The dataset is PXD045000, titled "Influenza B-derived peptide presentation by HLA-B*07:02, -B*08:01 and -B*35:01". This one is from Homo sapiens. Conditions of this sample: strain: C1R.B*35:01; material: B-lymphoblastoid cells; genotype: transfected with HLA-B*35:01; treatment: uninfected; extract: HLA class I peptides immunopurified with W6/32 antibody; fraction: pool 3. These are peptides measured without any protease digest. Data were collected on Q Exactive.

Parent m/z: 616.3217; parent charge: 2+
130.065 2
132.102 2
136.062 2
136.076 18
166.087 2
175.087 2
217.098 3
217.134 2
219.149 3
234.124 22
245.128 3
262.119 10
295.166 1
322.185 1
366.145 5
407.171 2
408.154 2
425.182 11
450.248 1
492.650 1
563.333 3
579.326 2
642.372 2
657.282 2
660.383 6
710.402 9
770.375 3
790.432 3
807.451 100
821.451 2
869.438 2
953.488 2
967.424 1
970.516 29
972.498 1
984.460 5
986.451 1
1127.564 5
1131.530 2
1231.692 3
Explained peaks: 166.087: y1, 322.185: y2, 450.248: y3, 563.333: y4, 710.402: y5, 807.451: y6, 970.516: y7, 262.119: b2, 425.182: b3, 790.432: y6-17, 953.488: y7-17, 407.171: b3-18, 408.154: b3-17, 234.124: a2, 217.134: int. PF-28, 245.128: int. PF, 642.372: int. PFLQR, 136.076: immonium Y
Peptide call: NFYPFLQRF
Match probability: 99%
PTMs: none; Chemical formula: C62H82N14O13; Theoretical neutral mass: 1230.6186 Da; Share of listed intensity explained: 80%; Bond coverage: 7 of 8; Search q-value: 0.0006; Observed mass: 1230.629 Da; Order taken from the database: N1-F2